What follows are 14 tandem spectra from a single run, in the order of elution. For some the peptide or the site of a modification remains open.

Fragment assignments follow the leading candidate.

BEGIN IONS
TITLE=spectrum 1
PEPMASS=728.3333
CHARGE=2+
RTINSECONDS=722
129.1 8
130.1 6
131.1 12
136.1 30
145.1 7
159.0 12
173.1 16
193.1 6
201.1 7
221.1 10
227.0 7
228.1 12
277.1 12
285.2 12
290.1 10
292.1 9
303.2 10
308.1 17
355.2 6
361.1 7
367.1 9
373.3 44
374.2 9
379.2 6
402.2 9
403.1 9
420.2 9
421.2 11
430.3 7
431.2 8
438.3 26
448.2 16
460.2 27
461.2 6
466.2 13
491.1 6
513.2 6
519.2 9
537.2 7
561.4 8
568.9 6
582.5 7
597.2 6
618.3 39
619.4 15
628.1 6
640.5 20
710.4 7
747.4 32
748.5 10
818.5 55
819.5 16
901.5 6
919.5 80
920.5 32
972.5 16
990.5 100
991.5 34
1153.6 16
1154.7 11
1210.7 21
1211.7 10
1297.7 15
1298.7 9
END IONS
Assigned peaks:
m/z 373.3: y3
m/z 460.2: y4
m/z 561.4: y5
m/z 618.3: y6
m/z 747.4: y7
m/z 818.5: y8
m/z 919.5: y9
m/z 990.5: y10
m/z 1153.6: y11
m/z 1210.7: y12
m/z 1297.7: y13
m/z 159.0: b2
m/z 303.2: b4
m/z 466.2: b5
m/z 537.2: b6
m/z 129.1: y1-H2O
m/z 355.2: y3-H2O
m/z 901.5: y9-H2O
m/z 972.5: y10-H2O
m/z 640.5: y13-H2O^2+
m/z 228.1: b3-H2O
m/z 285.2: b4-H2O
m/z 448.2: b5-H2O
m/z 519.2: b6-H2O
m/z 131.1: a2
m/z 438.3: a5
m/z 136.1: Imm-Y
m/z 374.2: y3 M+1
m/z 461.2: y4 M+1
m/z 619.4: y6 M+1
m/z 748.5: y7 M+1
m/z 819.5: y8 M+1
m/z 920.5: y9 M+1
m/z 991.5: y10 M+1
m/z 1154.7: y11 M+1
m/z 1211.7: y12 M+1
m/z 1298.7: y13 M+1
Possible peptides:
* ASSGYATAEGTSPQ[Deamidated]K: high
Species: Ruminiclostridium cellulolyticum

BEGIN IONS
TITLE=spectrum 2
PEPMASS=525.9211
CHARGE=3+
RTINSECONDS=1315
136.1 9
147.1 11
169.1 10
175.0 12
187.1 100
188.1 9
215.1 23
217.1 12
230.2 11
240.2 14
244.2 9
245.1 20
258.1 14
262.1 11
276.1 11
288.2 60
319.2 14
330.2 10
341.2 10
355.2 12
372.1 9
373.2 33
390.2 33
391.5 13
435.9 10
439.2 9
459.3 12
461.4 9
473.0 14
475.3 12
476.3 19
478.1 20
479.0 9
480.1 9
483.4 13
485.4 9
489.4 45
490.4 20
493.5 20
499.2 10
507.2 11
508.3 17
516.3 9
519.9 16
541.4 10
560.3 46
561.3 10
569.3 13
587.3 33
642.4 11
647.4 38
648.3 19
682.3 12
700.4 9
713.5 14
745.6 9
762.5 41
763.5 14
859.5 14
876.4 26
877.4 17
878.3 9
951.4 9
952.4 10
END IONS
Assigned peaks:
m/z 147.1: y1
m/z 276.1: y2
m/z 390.2: y3
m/z 489.4: y4
m/z 560.3: y5
m/z 647.4: y6
m/z 762.5: y7
m/z 876.4: y8
m/z 215.1: b2
m/z 330.2: b3
m/z 459.3: b4
m/z 587.3: b5
m/z 700.4: b6
m/z 258.1: y2-H2O
m/z 569.3: b5-H2O
m/z 187.1: a2
m/z 561.3: y5 M+1
m/z 648.3: y6 M+1
m/z 763.5: y7 M+1
m/z 877.4: y8 M+1
Possible peptides:
* TIN[Deamidated]EQLNDSAVNEK: fairly high
Species: Ruminiclostridium cellulolyticum

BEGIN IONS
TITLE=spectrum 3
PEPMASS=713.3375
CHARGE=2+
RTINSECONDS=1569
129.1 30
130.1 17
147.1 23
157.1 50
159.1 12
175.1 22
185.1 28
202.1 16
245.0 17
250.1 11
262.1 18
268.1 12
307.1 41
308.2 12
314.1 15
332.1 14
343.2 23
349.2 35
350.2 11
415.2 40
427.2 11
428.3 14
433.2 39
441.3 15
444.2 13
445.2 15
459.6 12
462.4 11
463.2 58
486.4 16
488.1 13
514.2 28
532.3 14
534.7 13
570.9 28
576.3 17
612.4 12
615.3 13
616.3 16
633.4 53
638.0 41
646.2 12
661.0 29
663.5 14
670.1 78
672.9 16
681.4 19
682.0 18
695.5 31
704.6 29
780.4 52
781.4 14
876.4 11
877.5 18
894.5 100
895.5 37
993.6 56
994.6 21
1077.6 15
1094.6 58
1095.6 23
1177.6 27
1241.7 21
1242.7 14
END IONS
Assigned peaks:
m/z 147.1: y1
m/z 262.1: y2
m/z 349.2: y3
m/z 463.2: y4
m/z 576.3: y5
m/z 633.4: y6
m/z 780.4: y7
m/z 894.5: y8
m/z 993.6: y9
m/z 1094.6: y10
m/z 1241.7: y11
m/z 670.1: y12^2+
m/z 185.1: b2
m/z 332.1: b3
m/z 433.2: b4
m/z 532.3: b5
m/z 646.2: b6
m/z 1077.6: b10
m/z 129.1: y1-H2O
m/z 445.2: y4-H2O
m/z 615.3: y6-H2O
m/z 616.3: y6-NH3
m/z 876.4: y8-H2O
m/z 314.1: b3-H2O
m/z 415.2: b4-H2O
m/z 514.2: b5-H2O
m/z 157.1: a2
m/z 704.6: precursor-H2O^2+
m/z 350.2: y3 M+1
m/z 781.4: y7 M+1
m/z 895.5: y8 M+1
m/z 994.6: y9 M+1
m/z 1095.6: y10 M+1
m/z 1242.7: y11 M+1
Possible peptides:
* SPM[Oxidation]TVNFGINSDK: high
Species: Ruminiclostridium cellulolyticum

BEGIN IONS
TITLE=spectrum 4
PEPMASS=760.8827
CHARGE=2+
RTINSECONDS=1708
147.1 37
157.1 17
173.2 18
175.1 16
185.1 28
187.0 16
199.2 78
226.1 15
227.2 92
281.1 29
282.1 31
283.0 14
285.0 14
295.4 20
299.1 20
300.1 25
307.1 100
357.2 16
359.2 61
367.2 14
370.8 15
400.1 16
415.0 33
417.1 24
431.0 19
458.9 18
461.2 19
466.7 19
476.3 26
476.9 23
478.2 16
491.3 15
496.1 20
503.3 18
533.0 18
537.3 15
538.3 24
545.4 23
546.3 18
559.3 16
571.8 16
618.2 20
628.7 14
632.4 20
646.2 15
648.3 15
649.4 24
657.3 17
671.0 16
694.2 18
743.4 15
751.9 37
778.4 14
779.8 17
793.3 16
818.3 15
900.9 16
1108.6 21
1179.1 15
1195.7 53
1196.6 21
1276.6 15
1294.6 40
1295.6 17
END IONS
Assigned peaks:
m/z 147.1: y1
m/z 359.2: y3
m/z 778.4: y7
m/z 1108.6: y11
m/z 1195.7: y12
m/z 1294.6: y13
m/z 227.2: b2
m/z 743.4: b8
m/z 1276.6: y13-H2O
m/z 199.2: a2
m/z 751.9: precursor-H2O^2+
m/z 1196.6: y12 M+1
m/z 1295.6: y13 M+1
Possible peptides:
* LIVSGTGN[Deamidated]GNFTPDK: fairly high
Species: Ruminiclostridium cellulolyticum

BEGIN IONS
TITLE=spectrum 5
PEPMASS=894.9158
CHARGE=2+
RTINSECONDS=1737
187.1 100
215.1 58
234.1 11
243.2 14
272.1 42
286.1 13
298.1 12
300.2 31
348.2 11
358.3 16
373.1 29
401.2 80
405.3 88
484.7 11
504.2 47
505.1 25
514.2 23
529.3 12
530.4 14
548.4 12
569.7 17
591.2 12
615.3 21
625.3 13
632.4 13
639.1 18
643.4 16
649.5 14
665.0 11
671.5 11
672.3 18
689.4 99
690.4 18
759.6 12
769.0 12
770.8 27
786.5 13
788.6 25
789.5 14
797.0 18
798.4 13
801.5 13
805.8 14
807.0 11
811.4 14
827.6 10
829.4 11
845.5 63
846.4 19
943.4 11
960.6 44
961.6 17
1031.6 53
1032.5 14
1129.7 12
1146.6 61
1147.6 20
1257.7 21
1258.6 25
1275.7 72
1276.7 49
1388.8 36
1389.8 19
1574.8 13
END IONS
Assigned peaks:
m/z 234.1: y2
m/z 348.2: y3
m/z 405.3: y4
m/z 504.2: y5
m/z 632.4: y6
m/z 689.4: y7
m/z 788.6: y8
m/z 845.5: y9
m/z 960.6: y10
m/z 1031.6: y11
m/z 1146.6: y12
m/z 1275.7: y13
m/z 1388.8: y14
m/z 759.6: y15^2+
m/z 1574.8: y16
m/z 215.1: b2
m/z 272.1: b3
m/z 401.2: b4
m/z 514.2: b5
m/z 643.4: b6
m/z 829.4: b8
m/z 672.3: y7-NH3
m/z 625.3: b6-H2O
m/z 811.4: b8-H2O
m/z 187.1: a2
m/z 801.5: a8
m/z 615.3: a6 or y6-NH3
m/z 1257.7: y13-H2O or a13
m/z 690.4: y7 M+1
m/z 789.5: y8 M+1
m/z 846.4: y9 M+1
m/z 961.6: y10 M+1
m/z 1032.5: y11 M+1
m/z 1147.6: y12 M+1
m/z 1276.7: y13 M+1
m/z 1389.8: y14 M+1
Possible peptides:
* N[Deamidated]VGEIEDADGVGQVGNSK: high
Species: Ruminiclostridium cellulolyticum

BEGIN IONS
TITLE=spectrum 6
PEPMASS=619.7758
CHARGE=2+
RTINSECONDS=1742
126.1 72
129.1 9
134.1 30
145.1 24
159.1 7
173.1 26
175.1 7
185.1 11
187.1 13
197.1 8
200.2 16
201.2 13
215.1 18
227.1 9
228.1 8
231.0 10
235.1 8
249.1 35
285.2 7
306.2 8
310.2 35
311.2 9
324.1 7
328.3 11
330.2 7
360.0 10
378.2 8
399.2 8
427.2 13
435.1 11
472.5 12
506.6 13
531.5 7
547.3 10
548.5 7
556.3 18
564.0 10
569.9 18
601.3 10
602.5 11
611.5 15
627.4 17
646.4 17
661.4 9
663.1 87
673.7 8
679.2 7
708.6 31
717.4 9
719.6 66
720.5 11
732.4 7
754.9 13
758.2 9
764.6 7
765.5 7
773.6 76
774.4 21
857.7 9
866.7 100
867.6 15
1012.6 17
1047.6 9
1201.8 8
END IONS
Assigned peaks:
m/z 134.1: y1
m/z 249.1: y2
m/z 378.2: y3
m/z 215.1: b2
m/z 328.3: b3
m/z 427.2: b4
m/z 661.4: b6
m/z 732.4: b7
m/z 231.0: y2-H2O
m/z 360.0: y3-H2O
m/z 197.1: b2-H2O
m/z 310.2: b3-H2O
m/z 187.1: a2
m/z 399.2: a4
Possible peptides:
* ITIVSM[Oxidation]AEEDD: fairly high
Species: Ruminiclostridium cellulolyticum

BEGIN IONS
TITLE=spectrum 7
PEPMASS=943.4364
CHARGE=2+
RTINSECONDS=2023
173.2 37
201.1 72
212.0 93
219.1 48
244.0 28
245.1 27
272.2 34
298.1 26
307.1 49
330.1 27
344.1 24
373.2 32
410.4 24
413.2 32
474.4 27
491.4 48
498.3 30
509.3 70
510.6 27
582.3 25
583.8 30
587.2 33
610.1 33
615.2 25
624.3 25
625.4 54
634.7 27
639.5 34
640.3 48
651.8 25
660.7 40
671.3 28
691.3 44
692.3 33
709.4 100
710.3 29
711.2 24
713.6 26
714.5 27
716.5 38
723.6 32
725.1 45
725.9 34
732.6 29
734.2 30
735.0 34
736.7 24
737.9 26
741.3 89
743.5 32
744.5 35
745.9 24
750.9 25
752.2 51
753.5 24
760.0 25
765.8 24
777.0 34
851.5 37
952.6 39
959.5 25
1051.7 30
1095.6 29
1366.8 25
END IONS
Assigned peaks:
m/z 219.1: y2
m/z 201.1: b2
m/z 298.1: b3
m/z 509.3: b5
m/z 709.4: b7
m/z 952.6: b9
m/z 1051.7: b10
m/z 1366.8: b13
m/z 330.1: y3-H2O
m/z 691.3: b7-H2O
m/z 173.2: a2
m/z 582.3: a6
m/z 710.3: b7 M+1
Possible peptides:
* VTPNPTVDQVDEATAEAE: high
Species: Ruminiclostridium cellulolyticum

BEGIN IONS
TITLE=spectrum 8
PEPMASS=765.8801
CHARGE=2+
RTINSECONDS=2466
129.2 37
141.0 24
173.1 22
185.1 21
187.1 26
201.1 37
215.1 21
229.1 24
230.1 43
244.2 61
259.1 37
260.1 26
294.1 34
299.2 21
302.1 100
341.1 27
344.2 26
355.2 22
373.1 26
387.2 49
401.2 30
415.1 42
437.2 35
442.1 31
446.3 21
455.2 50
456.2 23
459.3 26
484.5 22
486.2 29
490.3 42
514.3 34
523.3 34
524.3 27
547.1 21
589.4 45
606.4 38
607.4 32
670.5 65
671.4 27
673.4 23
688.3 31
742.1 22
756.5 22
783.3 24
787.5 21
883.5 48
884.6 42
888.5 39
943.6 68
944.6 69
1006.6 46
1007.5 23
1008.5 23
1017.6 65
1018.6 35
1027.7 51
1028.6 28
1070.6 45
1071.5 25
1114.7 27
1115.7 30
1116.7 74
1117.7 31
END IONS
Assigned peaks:
m/z 244.2: y2
m/z 373.1: y3
m/z 589.4: y5
m/z 688.3: y6
m/z 787.5: y7
m/z 888.5: y8
m/z 1017.6: y9
m/z 1116.7: y10
m/z 187.1: b2
m/z 302.1: b3
m/z 415.1: b4
m/z 514.3: b5
m/z 129.2: y1-H2O
m/z 355.2: y3-H2O
m/z 486.2: a5
m/z 1018.6: y9 M+1
m/z 1117.7: y10 M+1
Possible peptides:
* ADN[Deamidated]IVETVVSEEPK: high
Species: Ruminiclostridium cellulolyticum

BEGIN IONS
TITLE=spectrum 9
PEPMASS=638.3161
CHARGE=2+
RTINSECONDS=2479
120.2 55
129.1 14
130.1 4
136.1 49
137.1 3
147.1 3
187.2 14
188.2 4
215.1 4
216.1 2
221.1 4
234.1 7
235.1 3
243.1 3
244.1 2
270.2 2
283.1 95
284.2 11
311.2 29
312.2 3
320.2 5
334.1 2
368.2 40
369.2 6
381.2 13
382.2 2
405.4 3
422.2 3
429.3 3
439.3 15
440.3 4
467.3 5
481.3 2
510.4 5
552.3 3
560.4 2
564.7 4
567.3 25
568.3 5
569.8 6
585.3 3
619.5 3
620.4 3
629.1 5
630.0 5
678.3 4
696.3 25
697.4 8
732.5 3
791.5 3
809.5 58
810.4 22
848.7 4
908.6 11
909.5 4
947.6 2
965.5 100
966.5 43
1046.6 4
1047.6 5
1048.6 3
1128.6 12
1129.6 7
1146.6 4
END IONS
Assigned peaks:
m/z 147.1: y1
m/z 234.1: y2
m/z 381.2: y3
m/z 510.4: y4
m/z 567.3: y5
m/z 696.3: y6
m/z 809.5: y7
m/z 405.4: y7^2+
m/z 908.6: y8
m/z 965.5: y9
m/z 1128.6: y10
m/z 311.2: b2
m/z 368.2: b3
m/z 467.3: b4
m/z 129.1: y1-H2O
m/z 678.3: y6-H2O
m/z 791.5: y7-H2O
m/z 947.6: y9-H2O
m/z 283.1: a2
m/z 439.3: a4
m/z 136.1: Imm-Y
m/z 369.2: b3 M+1
m/z 382.2: y3 M+1
m/z 568.3: y5 M+1
m/z 697.4: y6 M+1
m/z 810.4: y7 M+1
m/z 909.5: y8 M+1
m/z 966.5: y9 M+1
Possible peptides:
* FYGVLEGQ[Deamidated]FSK: high
Species: Ruminiclostridium cellulolyticum

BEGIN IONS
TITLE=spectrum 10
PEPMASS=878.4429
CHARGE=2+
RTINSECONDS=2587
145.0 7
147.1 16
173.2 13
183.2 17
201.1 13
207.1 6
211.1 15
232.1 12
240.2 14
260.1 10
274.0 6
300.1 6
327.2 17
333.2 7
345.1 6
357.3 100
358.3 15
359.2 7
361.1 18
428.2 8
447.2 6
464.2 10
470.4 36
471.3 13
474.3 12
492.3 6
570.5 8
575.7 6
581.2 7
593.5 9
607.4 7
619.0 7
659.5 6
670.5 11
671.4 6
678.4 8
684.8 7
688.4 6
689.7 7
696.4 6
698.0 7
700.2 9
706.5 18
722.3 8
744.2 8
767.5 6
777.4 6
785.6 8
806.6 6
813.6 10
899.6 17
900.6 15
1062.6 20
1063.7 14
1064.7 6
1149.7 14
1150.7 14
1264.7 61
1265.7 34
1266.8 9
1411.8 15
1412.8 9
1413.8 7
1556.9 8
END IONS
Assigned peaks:
m/z 147.1: y1
m/z 260.1: y2
m/z 357.3: y3
m/z 470.4: y4
m/z 670.5: y6
m/z 785.6: y7
m/z 899.6: y8
m/z 1062.6: y9
m/z 1149.7: y10
m/z 1264.7: y11
m/z 1411.8: y12
m/z 706.5: y12^2+
m/z 201.1: b2
m/z 345.1: b4
m/z 492.3: b5
m/z 607.4: b6
m/z 767.5: y7-H2O
m/z 183.2: b2-H2O
m/z 240.2: b3-H2O
m/z 327.2: b4-H2O
m/z 474.3: b5-H2O
m/z 173.2: a2
m/z 358.3: y3 M+1
m/z 471.3: y4 M+1
m/z 671.4: y6 M+1
m/z 1063.7: y9 M+1
m/z 1265.7: y11 M+1
m/z 1412.8: y12 M+1
Possible peptides:
* LSGSFN[Deamidated]SYNDTVLPIK: medium
* LSGSFNSYN[Deamidated]DTVLPIK: very low
The peaks do not settle the modification site.
Species: Ruminiclostridium cellulolyticum

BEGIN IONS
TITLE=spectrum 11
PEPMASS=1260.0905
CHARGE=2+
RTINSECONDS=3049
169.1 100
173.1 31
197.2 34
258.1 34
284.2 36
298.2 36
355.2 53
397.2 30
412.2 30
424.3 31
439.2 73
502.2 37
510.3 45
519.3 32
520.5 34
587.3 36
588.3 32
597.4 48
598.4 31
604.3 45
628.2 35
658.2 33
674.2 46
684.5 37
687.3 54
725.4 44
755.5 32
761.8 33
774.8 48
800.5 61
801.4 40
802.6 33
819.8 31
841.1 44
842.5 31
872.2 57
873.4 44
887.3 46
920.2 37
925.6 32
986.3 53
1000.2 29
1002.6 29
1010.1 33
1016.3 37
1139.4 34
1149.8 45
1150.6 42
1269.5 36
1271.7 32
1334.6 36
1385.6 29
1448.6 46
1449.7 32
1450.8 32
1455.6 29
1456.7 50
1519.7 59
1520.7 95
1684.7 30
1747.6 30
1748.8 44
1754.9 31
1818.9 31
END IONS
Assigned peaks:
m/z 439.2: y3
m/z 510.3: y4
m/z 597.4: y5
m/z 725.4: y7
m/z 872.2: y8
m/z 1448.6: y13
m/z 1519.7: y14
m/z 298.2: b3
m/z 397.2: b4
m/z 887.3: b9
m/z 755.5: b8-H2O
m/z 173.1: a2
m/z 1449.7: y13 M+1
Possible peptides:
* SLPVSAFANIADGQFEM[Oxidation]GASAYEK: fairly high
Species: Ruminiclostridium cellulolyticum

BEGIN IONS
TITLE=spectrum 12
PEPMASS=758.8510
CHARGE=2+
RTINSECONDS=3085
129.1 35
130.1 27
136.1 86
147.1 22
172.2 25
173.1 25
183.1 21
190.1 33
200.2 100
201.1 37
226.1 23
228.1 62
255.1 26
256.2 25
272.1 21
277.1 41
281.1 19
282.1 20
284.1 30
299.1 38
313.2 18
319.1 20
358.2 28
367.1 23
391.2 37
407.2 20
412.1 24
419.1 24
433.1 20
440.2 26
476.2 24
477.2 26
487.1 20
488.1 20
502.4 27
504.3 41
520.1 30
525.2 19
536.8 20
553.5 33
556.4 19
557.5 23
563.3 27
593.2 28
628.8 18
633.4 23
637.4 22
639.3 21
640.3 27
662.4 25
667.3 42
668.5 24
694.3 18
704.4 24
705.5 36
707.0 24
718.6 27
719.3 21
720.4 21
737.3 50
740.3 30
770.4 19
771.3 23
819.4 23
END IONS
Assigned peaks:
m/z 190.1: y2
m/z 319.1: y3
m/z 640.3: y6
m/z 737.3: y7
m/z 228.1: b2
m/z 504.3: b4
m/z 667.3: b5
m/z 358.2: b3-NH3
m/z 487.1: b4-NH3
m/z 200.2: a2
m/z 476.2: a4
m/z 639.3: a5
m/z 136.1: Imm-Y
Possible peptides:
* NIFEYLPSAYENG: high
Species: Ruminiclostridium cellulolyticum

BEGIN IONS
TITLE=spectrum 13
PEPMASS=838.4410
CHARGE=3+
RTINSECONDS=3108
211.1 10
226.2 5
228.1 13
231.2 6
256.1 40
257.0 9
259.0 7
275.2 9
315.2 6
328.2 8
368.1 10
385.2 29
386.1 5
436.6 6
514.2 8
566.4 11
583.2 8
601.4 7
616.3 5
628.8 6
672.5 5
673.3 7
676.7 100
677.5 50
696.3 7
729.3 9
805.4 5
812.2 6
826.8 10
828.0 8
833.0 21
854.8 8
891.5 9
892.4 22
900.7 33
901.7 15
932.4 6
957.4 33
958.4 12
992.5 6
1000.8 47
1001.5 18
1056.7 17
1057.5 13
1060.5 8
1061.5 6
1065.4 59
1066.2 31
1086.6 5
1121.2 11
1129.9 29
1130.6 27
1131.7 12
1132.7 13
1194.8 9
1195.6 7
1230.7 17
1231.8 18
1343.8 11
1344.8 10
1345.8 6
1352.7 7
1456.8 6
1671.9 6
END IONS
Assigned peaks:
m/z 275.2: y2
m/z 1060.5: y9
m/z 566.4: y10^2+
m/z 1230.7: y11
m/z 1343.8: y12
m/z 672.5: y12^2+
m/z 1456.8: y13
m/z 729.3: y13^2+
m/z 1671.9: y15
m/z 900.7: y16^2+
m/z 957.4: y17^2+
m/z 1000.8: y18^2+
m/z 1065.4: y19^2+
m/z 1129.9: y20^2+
m/z 256.1: b2
m/z 385.2: b3
m/z 514.2: b4
m/z 601.4: b5
m/z 891.5: y16-H2O^2+
m/z 368.1: b3-NH3
m/z 583.2: b5-H2O
m/z 696.3: b6-H2O
m/z 228.1: a2
m/z 386.1: b3 M+1
m/z 1061.5: y9 M+1
m/z 1344.8: y12 M+1
Possible peptides:
* [Formyl]-NIEESLQNTLIVAQQTGEEIKK: medium

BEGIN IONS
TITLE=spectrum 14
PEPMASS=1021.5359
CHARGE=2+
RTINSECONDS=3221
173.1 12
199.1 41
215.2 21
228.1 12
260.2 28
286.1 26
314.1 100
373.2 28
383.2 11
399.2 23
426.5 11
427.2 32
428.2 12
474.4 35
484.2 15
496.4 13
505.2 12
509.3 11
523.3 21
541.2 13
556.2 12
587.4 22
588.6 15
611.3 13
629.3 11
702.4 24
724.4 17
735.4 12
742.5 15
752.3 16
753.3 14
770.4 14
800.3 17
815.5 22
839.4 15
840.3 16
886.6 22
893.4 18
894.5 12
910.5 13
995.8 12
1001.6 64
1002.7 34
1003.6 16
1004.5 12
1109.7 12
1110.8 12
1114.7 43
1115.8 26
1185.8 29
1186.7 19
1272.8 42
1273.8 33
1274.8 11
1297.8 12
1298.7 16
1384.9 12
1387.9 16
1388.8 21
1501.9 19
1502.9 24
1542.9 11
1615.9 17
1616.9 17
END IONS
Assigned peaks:
m/z 260.2: y2
m/z 373.2: y3
m/z 474.4: y4
m/z 587.4: y5
m/z 702.4: y6
m/z 815.5: y7
m/z 886.6: y8
m/z 1001.6: y9
m/z 1114.7: y10
m/z 1185.8: y11
m/z 1272.8: y12
m/z 1387.9: y13
m/z 1501.9: y14
m/z 1615.9: y15
m/z 199.1: b2
m/z 314.1: b3
m/z 427.2: b4
m/z 541.2: b5
m/z 770.4: b7
m/z 523.3: b5-H2O
m/z 752.3: b7-H2O
m/z 839.4: b8-H2O
m/z 840.3: b8-NH3
m/z 910.5: b9-H2O
m/z 286.1: a3
m/z 399.2: a4
m/z 428.2: b4 M+1
m/z 1002.7: y9 M+1
m/z 1115.8: y10 M+1
m/z 1186.7: y11 M+1
m/z 1273.8: y12 M+1
m/z 1616.9: y15 M+1
Possible peptides:
* [Formyl]-LGDLNNDSAIDALDLTLLK: medium

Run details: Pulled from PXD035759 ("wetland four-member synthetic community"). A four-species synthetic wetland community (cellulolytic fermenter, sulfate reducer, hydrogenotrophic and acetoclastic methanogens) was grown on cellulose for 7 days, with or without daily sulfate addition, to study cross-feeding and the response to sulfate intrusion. Sample details: organism: Ruminiclostridium cellulolyticum + Desulfovibrio vulgaris + Methanospirillum hungatei + Methanosaeta concilii; strain: H10 + Hildenborough + JF-1 + GP6; material: cells (quad-culture cell pellet); medium: modified VM medium with 10 g/L cellulose. Protein cleavage by trypsin. Setup: LTQ Orbitrap Elite, HCD. The fragment scans are low resolution (about ±0.5 m/z).